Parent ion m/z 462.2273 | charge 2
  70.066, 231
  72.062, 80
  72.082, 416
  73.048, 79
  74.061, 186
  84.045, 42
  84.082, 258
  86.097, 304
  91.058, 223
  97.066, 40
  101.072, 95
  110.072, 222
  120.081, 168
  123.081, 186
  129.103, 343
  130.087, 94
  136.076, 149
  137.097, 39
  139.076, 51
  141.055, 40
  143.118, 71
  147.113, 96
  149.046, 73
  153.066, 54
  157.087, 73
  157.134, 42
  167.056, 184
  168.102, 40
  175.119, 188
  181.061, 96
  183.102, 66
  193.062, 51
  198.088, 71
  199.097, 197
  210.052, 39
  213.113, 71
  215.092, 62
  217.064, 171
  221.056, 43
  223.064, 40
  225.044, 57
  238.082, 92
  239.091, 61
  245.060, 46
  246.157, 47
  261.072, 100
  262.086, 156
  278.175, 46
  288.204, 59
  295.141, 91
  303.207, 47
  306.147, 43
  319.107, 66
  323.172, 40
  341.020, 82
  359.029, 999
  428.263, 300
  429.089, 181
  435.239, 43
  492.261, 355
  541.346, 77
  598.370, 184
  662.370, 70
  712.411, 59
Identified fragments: 175.119: y1+, 288.204: y2+, 435.239: y3+, 492.261: y4+, 662.370: y6+, 262.086: b2+, 319.107: b3+, 428.263: y4-CH4SO+, 541.346: y5-CH4SO+, 598.370: y6-CH4SO+, 323.172: y6-NH3++, 712.411: y7-CH4SO+, 198.088: b2-CH4SO+, 245.060: b2-NH3+, 86.097: Imm-L/I
Assignment: M(+15.99)NGLGM(+15.99)IR (0.99)
Chemical formula: C36H66N12O12S2
Explained intensity: 24%
Bonds covered: 6 of 7
Source protein: Putative Type IV pili biogenesis protein PilQ (NITMOv2_1246, A0A0K2G9X9)
Protein's organism: Nitrospira moscoviensis
Neutral mass: 922.440 Da

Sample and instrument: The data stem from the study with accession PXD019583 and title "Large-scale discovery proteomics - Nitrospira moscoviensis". The sample was obtained from Nitrospira moscoviensis. Conditions of this sample: strain: M-1; genome: NZ_CP011801.1; material: cells; medium: NOB mineral salts medium with nitrite; setting: membrane bioreactor, steady state; extract: membrane protein fraction (DDM solubilised). Digest: trypsin. Spectrometer: Q Exactive.